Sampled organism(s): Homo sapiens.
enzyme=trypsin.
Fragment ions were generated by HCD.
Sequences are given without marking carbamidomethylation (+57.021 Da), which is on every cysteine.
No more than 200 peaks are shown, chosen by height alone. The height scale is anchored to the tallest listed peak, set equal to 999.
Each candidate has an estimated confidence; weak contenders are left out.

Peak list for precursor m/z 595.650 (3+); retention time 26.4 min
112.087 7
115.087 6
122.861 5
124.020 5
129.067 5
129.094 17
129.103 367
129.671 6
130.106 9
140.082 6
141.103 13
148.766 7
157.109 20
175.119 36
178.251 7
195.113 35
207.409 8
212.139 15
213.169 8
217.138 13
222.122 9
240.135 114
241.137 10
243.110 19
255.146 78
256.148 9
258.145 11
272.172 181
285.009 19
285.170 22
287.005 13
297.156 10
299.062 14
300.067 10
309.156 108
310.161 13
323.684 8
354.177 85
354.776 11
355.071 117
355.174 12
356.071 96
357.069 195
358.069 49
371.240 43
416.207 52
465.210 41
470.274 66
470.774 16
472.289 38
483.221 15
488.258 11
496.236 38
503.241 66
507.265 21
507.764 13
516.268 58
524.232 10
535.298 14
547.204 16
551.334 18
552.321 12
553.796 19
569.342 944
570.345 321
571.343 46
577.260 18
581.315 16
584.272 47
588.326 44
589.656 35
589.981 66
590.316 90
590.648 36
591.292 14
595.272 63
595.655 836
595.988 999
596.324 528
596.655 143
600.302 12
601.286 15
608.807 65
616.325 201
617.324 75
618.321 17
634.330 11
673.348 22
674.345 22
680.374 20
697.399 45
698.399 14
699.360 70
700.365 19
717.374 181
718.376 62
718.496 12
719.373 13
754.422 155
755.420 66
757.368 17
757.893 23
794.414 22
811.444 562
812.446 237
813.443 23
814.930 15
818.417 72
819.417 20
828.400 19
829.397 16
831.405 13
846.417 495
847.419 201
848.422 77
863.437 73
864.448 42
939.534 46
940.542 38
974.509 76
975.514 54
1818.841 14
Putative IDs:
1. RQMSLTEKGGQPTVPR [0.90]
Calculated monoisotopic mass: 1783.9363 Da
Intensity explained: 81%
Cleavages seen: 15 of 15
Protein: Disabled homolog 2-interacting protein (DAB2IP, Q5VWQ8)
Taxon: Homo sapiens
Neutral mass: 1783.928 Da
Residues whose order the peaks leave open: none
Peak labels: 595.988 (prec^3+i), 569.342 (y5), 595.655 (prec^3), 811.444 (y8), 596.324 (prec^3+2i), 846.417 (b7), 570.345 (y5+i), 812.446 (y8+i), 847.419 (b7+i), 616.325 (b5), 272.172 (y2), 717.374 (b6), 754.422 (y7), 596.655 (prec^3+3i), 240.135 (int(EK-H2O)), 590.316 (prec-NH3^3+i), 255.146 (y2-NH3), 848.422 (b7+2i), 974.509 (b8), 617.324 (b5+i), 818.417 (a7), 699.360 (b6-H2O), 589.981 (prec-NH3^3), 470.274 (y9^2), 503.241 (b4), 755.420 (y7+i), 608.807 (b11^2), 718.376 (b6+i), 516.268 (b9^2), 975.514 (b8+i), 416.207 (b3), 571.343 (y5+2i), 939.534 (y9), 697.399 (y6), 588.326 (a5), 371.240 (y3), 472.289 (y4), 940.542 (y9+i), 175.119 (y1), 590.648 (prec-NH3^3+2i), 589.656 (prec-H2O^3), 813.443 (y8+2i), 285.170 (b2), 794.414 (y8-NH3), 507.265 (b9-H2O^2), 157.109 (y1-H2O), 819.417 (a7+i), 680.374 (y6-NH3), 828.400 (b7-H2O), 700.365 (b6-H2O+i), 243.110 (int(GGQ)), 551.334 (y5-H2O), 470.774 (y9^2+i), 829.397 (b7-H2O+i), 814.930 (y15^2), 698.399 (y6+i), 507.764 (b9-H2O^2+i), 719.373 (b6+2i), 600.302 (b11-NH3^2), 552.321 (y5-NH3), 258.145 (int(EK)), 241.137 (int(EK-H2O)+i), 256.148 (y2-NH3+i), 112.087 (imm. R-NH3)